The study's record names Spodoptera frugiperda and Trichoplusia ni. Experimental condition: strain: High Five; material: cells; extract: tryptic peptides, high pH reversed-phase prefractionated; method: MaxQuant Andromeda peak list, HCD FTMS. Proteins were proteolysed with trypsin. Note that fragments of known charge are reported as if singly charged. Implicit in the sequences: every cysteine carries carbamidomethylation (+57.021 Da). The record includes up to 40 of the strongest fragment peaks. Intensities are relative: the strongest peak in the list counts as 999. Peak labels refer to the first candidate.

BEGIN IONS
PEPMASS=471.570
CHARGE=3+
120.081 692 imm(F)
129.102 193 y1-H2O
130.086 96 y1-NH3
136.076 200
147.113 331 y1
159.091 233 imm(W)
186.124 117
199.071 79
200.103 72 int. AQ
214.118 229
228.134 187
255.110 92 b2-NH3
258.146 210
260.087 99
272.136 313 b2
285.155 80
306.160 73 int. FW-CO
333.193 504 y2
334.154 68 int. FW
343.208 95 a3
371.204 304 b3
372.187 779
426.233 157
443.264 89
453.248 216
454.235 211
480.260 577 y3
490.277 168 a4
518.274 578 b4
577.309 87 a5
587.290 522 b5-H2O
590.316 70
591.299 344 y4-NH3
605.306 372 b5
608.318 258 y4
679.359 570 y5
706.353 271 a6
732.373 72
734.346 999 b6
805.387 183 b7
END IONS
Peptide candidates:
- DRVFSEAQFWK (99%)
Chemical formula: C66H93N17O18; Backbone bonds with an ion: 9 of 10; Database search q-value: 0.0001; Precursor neutral mass: 1411.688 Da